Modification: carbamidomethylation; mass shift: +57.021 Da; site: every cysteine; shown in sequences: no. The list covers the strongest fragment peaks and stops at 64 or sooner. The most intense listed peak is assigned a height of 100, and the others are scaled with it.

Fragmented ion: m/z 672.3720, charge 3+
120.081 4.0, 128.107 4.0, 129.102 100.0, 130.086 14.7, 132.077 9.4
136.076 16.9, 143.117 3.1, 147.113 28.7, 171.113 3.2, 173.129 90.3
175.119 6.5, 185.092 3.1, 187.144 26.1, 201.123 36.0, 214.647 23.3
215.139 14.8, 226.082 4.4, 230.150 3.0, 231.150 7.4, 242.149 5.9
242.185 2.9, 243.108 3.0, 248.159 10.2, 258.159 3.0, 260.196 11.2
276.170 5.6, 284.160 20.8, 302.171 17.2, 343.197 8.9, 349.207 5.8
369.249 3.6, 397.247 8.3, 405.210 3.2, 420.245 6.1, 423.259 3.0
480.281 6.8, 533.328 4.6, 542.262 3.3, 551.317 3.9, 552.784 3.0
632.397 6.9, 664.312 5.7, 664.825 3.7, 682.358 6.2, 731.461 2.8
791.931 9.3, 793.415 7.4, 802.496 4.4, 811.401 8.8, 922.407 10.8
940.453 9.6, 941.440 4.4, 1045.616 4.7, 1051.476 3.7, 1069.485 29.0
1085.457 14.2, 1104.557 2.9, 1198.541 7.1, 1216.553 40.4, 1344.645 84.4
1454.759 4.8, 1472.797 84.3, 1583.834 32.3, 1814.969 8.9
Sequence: TVTIQPSAGDDKAVVLATTK
Certainty: 0.99
Could also be: none
Molecular formula: C87H151N23O31; Backbone bonds with an ion: 12 of 19; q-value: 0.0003; Measured neutral mass: 2014.094 Da; Order not shown by the fragments: T1-V2, I4-Q5, P6-D10, D11-K12
Matched peaks:
- y1-18, 129.102
- a2, 173.129
- y15, 1472.797
- b2, 201.123
- y16-17, 1583.834
- y1, 147.113
- TI-28 internal, 187.144
- b3-18, 284.160
- b3, 302.171
- TI internal, 215.139
- y1-17, 130.086
- y2, 248.159
- y16-18^2+, 791.931
- y18, 1814.969
- TIQ internal, 343.197
- b4-18, 397.247
- y6, 632.397
- y4, 420.245
- IQ internal, 242.149
- y3, 349.207
- y15-18, 1454.759
- y10, 1045.616
- y5, 533.328
- y8, 802.496
- AV internal, 171.113
- AV-28 internal, 143.117
- PS internal, 185.092
- y5-18^2+, 258.159
- y2-18, 230.150
- y7, 731.461

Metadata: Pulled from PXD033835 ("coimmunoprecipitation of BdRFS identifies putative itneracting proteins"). The sample was prepared from Brachypodium distachyon. Experimental condition: material: leaf; health: healthy; extract: co-immunoprecipitation eluate, in-gel trypsin digest. Protease for the digest: trypsin. What were the spectra measured on? Q Exactive HF. Fragments with a clear isotope pattern were recalculated as singly charged ions.